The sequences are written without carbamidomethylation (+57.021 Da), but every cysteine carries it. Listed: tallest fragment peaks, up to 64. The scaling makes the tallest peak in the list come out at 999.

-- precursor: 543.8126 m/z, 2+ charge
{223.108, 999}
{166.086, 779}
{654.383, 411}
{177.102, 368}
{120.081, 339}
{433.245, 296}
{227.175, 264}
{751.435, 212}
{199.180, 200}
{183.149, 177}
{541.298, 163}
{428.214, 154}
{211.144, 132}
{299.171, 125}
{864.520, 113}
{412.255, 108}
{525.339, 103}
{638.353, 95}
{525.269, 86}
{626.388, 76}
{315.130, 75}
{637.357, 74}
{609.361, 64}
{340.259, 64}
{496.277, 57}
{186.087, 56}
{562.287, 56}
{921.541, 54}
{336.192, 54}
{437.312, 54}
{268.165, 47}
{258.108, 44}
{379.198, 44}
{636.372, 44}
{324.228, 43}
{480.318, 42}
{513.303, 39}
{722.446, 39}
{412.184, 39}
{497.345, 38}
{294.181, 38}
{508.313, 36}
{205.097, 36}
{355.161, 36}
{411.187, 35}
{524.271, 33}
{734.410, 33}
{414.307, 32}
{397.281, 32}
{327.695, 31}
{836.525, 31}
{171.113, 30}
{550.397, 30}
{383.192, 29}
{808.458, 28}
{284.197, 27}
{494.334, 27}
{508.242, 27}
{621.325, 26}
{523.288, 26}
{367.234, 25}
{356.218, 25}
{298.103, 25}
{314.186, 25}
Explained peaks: F immonium (120.081) | y1 (166.086) | LG internal (171.113) | PI-CO internal (183.149) | GQ internal (186.087) | a2 (199.180) | y2-H2O (205.097) | PI internal (211.144) | y2 (223.108) | b2 (227.175) | QE internal (258.108) | PIG internal (268.165) | LLG internal (284.197) | LGQ internal (299.171) | GQE internal (315.130) | y3 (336.192) | b3 (340.259) | QEP internal (355.161) | b4 (397.281) | GQEP internal (412.184) | LLGQ internal (412.255) | LGQE internal (428.214) | y4 (433.245) | a5 (497.345) | b5-NH3 (508.313) | b5 (525.339) | y5 (562.287) | a6 (626.388) | b6-H2O (636.372) | b6-NH3 (637.357) | b6 (654.383) | b7-NH3 (734.410) | b7 (751.435) | a8 (836.525) | b8 (864.520) | b9 (921.541)
Putative peptide: ILLGQEPIGF
Certainty: very strong, 99%
Elemental formula: C52H83N11O14 | Calculated mass: 1085.6121 Da | Precursor error: -1.3 ppm | Protein match: Cartilage intermediate layer protein 2 (CILP2, Q8IUL8) | Protein positions: 493-502 | Protein's organism: Homo sapiens | Precursor neutral mass: 1085.611 Da | Cleavage: one end was not made by the enzyme

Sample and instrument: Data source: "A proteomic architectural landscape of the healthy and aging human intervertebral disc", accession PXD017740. The sample was prepared from Homo sapiens. Spatial proteomics of human lumbar intervertebral discs from a young and an aged cadaver, sampling 11 locations (outer and inner annulus fibrosus, nucleus pulposus and transition zone) across three disc levels to build a reference proteome and describe age-related changes. Sample conditions: material: intervertebral disc; extract: 4M guanidine hydrochloride extract, tryptic peptides; fraction: high pH reversed-phase fraction 2. The digesting enzyme was trypsin. Instrument: Orbitrap Fusion Lumos, HCD.